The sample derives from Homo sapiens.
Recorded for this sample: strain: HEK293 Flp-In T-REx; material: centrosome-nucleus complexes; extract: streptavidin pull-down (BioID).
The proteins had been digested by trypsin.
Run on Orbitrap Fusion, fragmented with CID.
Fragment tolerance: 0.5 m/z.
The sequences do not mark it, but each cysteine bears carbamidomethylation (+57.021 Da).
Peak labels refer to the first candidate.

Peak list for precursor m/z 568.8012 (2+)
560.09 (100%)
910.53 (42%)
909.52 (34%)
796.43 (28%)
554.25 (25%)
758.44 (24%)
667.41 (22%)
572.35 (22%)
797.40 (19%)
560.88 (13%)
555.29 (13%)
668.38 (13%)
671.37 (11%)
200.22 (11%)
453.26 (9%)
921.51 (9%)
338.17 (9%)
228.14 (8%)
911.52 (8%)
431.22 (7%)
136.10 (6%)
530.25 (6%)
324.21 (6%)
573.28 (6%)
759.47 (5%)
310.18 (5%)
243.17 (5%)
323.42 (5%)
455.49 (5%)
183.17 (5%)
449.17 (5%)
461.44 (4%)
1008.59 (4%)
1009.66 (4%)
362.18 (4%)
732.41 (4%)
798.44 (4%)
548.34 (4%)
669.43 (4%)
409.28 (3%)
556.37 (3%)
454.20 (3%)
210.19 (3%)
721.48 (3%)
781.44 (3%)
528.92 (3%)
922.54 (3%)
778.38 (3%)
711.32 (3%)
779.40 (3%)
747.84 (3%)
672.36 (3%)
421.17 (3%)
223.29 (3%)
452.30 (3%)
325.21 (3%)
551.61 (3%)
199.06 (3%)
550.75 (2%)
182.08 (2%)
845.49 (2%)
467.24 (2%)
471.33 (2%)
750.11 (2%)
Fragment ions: y2 (338.17), y3 (467.24), y4 (554.25), y5 (667.41), y6 (796.43), y7 (909.52), y8 (1008.59), b2 (228.14), y3-H2O (449.17), y6-H2O (778.38), b2-H2O (210.19), b3-NH3 (324.21), b4-H2O (452.30), b4-NH3 (453.26), b7-H2O (781.44), a2 (200.22), precursor-H2O++ (560.09), imm Y (136.10), b4-NH3 isotope (454.20)
Candidates, best first:
* QVIEISEYR (confidence 0.99)
Bonds covered: 7 of 8 | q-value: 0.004 | From protein: Nucleolar protein 58 (NOP58, Q9Y2X3)